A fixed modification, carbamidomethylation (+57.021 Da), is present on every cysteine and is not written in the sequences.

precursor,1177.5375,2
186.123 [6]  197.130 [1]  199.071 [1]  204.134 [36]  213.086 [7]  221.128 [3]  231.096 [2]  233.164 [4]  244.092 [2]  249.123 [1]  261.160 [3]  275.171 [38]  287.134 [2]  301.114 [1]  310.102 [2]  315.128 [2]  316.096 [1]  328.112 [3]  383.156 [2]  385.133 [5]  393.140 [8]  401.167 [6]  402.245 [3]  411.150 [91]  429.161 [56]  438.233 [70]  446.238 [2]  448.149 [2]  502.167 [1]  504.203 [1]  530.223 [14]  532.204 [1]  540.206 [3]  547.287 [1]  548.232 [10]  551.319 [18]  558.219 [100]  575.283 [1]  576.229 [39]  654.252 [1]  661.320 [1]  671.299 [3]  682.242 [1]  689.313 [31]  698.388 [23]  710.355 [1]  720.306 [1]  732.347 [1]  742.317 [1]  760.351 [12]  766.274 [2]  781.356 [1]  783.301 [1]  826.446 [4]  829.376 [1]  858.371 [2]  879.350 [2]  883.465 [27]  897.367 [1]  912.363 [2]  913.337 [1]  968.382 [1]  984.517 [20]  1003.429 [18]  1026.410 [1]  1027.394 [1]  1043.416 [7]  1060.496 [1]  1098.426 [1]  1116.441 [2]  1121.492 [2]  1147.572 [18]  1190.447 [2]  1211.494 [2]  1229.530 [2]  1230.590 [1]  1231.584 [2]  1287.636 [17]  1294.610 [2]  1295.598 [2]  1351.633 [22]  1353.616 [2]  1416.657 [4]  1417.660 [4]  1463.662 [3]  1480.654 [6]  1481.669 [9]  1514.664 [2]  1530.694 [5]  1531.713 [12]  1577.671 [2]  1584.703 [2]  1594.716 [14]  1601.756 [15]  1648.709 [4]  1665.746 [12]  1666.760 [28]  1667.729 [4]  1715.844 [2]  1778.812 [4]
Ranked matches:
1. (pyro)-QSETFIANEGM(ox)YTGQFIYAGK (0.99)
Modifications: cyclisation to pyroglutamate on the N-terminus and oxidation on M11 | Chemical formula: C106H152N24O35S | Calculated mass: 2353.0573 Da | Bond coverage: 17 of 20 | Source protein: 60S ribosomal protein L2 (SMACR_08848, A0A8S8ZX45) | Protein positions: 72-92 | Order not fixed by the main ion series: Q1-S2, N8-E9, G20-K21
Fragment assignments:
  186.123 y2-H2O
  199.071 b2
  204.134 y2
  213.086 ET-H2O internal
  221.128 TF-CO internal
  231.096 ET internal
  233.164 FI-CO internal
  244.092 NE internal
  249.123 TF internal
  261.160 FI internal
  275.171 y3
  287.134 TGQ internal
  301.114 NEG internal
  310.102 b3-H2O
  315.128 ANE internal
  328.112 b3
  401.167 a4
  411.150 b4-H2O
  429.161 b4
  438.233 y4
  446.238 FIAN internal
  448.149 NEGM(ox) internal
  548.232 a5
  551.319 y5
  558.219 b5-H2O
  576.229 b5
  661.320 a6
  671.299 b6-H2O
  689.313 b6
  698.388 y6
  760.351 b7
  826.446 y7
  883.465 y8
  984.517 y9
  1003.429 b9
  1147.572 y10
  1287.636 y12-CH4SO
  1294.610 y11
  1351.633 y12
  1463.662 y13-NH3
  1594.716 y14
  1601.756 y15-CH4SO
  1665.746 y15

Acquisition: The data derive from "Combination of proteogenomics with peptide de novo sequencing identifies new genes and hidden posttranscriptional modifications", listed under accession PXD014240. The biological source of the sample is Sordaria macrospora. Recorded for this sample: strain: R19027 (wild type); genotype: wild type; genome: PRJNA391581; material: mycelium; time: 7 days; medium: BMM liquid medium; method: trypsin digestion, pH 8. Proteolytic enzyme: trypsin.